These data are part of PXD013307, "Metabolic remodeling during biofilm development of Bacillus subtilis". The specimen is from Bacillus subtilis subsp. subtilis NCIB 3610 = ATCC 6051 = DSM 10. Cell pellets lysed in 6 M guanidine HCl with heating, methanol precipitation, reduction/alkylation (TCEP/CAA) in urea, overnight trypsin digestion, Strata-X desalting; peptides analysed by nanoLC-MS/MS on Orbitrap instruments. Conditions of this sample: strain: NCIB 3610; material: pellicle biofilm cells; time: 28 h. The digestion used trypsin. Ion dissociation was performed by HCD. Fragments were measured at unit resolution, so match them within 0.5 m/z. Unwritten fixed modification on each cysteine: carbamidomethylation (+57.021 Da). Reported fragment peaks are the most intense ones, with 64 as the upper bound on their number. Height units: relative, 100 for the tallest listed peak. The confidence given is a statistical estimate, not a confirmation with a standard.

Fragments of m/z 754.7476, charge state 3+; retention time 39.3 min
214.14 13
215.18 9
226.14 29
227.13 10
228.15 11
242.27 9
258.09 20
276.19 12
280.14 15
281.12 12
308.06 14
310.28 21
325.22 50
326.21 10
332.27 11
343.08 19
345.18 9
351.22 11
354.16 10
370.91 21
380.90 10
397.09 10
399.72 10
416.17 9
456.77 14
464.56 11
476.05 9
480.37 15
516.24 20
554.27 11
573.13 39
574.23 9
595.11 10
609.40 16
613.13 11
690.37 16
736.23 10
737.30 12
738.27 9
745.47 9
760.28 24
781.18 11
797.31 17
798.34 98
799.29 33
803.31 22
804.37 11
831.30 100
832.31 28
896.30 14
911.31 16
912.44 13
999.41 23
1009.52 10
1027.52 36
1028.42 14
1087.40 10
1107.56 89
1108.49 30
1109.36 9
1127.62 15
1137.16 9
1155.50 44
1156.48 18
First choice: RTEEPFAPVQPVIPKPSVDR
Confidence: firm, 99%
Precursor error: +1.8 ppm; Cleavages seen: 11 of 19; Protein match: Polyketide synthase PksL (pksL, Q05470); Order taken from the database: R1-T2, P8-V9, P11-I13, S17-R20
Ions assigned:
y4	476.05
y5	573.13
y6++	351.22
y7	798.34
y7++	399.72
y10	1107.56
y10++	554.27
b2	258.09
b4	516.24
b5	613.13
b6	760.28
b6++	380.90
b7	831.30
b7++	416.17
b9	1027.52
b10	1155.50
a7	803.31
a9	999.41
b8-NH3 or y8	911.31
y5 13C	574.23
y7 13C	799.29
b7 13C	832.31
b9 13C	1028.42
y10 13C	1108.49
b10 13C	1156.48